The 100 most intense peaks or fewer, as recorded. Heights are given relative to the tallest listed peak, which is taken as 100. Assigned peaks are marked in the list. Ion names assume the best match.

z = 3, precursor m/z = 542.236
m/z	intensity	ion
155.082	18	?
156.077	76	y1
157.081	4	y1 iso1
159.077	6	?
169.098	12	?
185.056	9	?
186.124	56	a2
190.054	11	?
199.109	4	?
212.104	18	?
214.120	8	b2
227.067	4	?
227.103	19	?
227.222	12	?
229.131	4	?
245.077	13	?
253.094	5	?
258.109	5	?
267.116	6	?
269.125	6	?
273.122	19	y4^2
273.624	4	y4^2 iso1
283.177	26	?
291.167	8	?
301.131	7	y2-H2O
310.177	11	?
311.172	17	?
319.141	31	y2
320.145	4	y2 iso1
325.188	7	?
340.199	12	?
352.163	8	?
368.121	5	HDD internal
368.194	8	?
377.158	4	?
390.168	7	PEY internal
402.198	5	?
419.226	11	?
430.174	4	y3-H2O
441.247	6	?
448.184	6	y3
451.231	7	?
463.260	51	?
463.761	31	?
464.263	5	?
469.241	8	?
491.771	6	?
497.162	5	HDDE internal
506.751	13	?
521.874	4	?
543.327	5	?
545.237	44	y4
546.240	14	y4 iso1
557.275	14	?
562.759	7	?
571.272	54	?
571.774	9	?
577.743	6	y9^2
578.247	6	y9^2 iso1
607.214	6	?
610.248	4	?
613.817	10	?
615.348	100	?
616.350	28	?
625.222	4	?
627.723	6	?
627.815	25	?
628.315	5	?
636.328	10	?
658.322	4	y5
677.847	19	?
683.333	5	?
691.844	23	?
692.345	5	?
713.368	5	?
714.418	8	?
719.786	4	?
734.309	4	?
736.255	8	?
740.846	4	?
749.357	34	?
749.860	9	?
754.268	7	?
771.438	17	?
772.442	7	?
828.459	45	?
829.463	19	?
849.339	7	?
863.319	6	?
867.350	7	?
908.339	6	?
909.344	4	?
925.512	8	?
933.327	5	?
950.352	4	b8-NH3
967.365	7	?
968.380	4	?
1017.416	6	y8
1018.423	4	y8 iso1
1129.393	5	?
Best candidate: NVEQHDDELPEYH
Match probability: 0.99
Modifications: none; Formula: C69H97N19O27; Share of listed intensity explained: 25%; Bonds covered: 8 of 12; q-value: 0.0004; Measured neutral mass: 1623.686 Da; Peptide ends: one end was not made by the enzyme

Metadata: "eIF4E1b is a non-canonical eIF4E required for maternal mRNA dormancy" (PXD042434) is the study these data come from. Organism of origin: Danio rerio. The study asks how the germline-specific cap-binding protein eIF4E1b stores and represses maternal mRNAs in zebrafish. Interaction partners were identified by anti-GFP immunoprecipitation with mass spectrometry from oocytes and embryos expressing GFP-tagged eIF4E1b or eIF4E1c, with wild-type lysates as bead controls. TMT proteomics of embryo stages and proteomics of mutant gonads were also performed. Digestion was done with trypsin. Fragmentation was carried out by HCD.